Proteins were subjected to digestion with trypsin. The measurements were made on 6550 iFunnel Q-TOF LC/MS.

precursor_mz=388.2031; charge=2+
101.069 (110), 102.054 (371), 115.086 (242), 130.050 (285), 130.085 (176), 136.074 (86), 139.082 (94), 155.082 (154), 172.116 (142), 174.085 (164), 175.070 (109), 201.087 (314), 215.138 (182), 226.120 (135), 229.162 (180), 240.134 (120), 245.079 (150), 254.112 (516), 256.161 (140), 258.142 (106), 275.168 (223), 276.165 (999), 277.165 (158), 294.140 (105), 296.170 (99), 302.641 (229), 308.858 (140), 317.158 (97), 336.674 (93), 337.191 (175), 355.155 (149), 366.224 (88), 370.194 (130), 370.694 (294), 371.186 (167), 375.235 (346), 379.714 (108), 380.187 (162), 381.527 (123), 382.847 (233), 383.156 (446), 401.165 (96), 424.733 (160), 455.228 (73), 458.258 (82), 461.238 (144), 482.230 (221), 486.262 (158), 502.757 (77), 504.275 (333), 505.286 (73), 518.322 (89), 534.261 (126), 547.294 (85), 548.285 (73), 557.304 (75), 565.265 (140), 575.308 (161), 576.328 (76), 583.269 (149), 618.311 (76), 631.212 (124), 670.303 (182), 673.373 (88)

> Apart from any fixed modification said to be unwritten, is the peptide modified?
None.

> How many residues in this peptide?
The peptide is 7 residues long.

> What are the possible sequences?
EAAEVTR (90%)

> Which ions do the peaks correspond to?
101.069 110 ?
102.054 371 a1
115.086 242 ?
130.050 285 ?
130.085 176 ?
136.074 86 ?
139.082 94 ?
155.082 154 ?
172.116 142 ?
174.085 164 ?
175.070 109 ?
201.087 314 b2
215.138 182 ?
226.120 135 ?
229.162 180 ?
240.134 120 ?
245.079 150 ?
254.112 516 b3-H2O
256.161 140 ?
258.142 106 ?
275.168 223 ?
276.165 999 y2
277.165 158 ?
294.140 105 ?
296.170 99 ?
302.641 229 ?
308.858 140 ?
317.158 97 ?
336.674 93 ?
337.191 175 ?
355.155 149 ?
366.224 88 ?
370.194 130 ?
370.694 294 ?
371.186 167 ?
375.235 346 y3
379.714 108 ?
380.187 162 ?
381.527 123 ?
382.847 233 ?
383.156 446 b4-H2O
401.165 96 b4
424.733 160 ?
455.228 73 ?
458.258 82 ?
461.238 144 ?
482.230 221 ?
486.262 158 y4-H2O
502.757 77 ?
504.275 333 y4
505.286 73 ?
518.322 89 ?
534.261 126 ?
547.294 85 ?
548.285 73 ?
557.304 75 y5-H2O
565.265 140 ?
575.308 161 y5
576.328 76 ?
583.269 149 b6-H2O
618.311 76 ?
631.212 124 ?
670.303 182 ?
673.373 88 ?